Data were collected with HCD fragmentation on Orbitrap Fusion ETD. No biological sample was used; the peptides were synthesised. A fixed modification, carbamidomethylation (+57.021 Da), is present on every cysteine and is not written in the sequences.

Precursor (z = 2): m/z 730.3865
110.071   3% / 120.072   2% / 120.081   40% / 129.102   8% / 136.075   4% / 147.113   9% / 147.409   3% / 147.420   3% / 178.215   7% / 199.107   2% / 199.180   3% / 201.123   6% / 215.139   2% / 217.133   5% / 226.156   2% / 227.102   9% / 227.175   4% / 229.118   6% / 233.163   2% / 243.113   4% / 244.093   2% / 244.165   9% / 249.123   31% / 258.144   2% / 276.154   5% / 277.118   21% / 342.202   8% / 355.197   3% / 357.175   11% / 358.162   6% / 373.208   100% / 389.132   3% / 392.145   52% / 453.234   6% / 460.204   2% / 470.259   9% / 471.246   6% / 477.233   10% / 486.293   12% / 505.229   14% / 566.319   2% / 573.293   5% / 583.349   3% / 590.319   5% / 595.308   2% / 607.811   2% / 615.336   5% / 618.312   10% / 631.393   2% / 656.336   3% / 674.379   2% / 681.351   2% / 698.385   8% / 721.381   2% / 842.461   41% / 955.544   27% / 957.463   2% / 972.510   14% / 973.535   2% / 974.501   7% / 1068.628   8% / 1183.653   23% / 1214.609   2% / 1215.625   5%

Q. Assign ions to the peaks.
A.
m/z 147.113: y1 +K
m/z 276.154: y2 +E
m/z 373.208: y3 +P
m/z 486.293: y4 +I
m/z 615.336: y5 +E
m/z 842.461: y7 +LN
m/z 955.544: y8 +L
m/z 1068.628: y9 +L
m/z 1183.653: y10 +D
m/z 277.118: b2 +FE
m/z 392.145: b3 +D
m/z 505.229: b4 +L
m/z 618.312: b5 +L
m/z 129.102: y1-18
m/z 258.144: y2-18
m/z 355.197: y3-18
m/z 957.463: b8-17
m/z 249.123: a2
m/z 477.233: a4
m/z 590.319: a5
m/z 721.381: precursor-18^2+
m/z 199.107: int PE-28
m/z 199.180: int LL-28
m/z 201.123: int DL-28
m/z 227.102: int PE
m/z 227.175: int LL
m/z 229.118: int DL
m/z 244.093: int NE
m/z 342.202: int DLL
m/z 357.175: int LNE
m/z 358.162: int EDL
m/z 470.259: int LLNE
m/z 471.246: int EDLL
m/z 120.081: F immonium

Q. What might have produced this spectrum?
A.
1) FEDLLLNEIPEK, probability 99%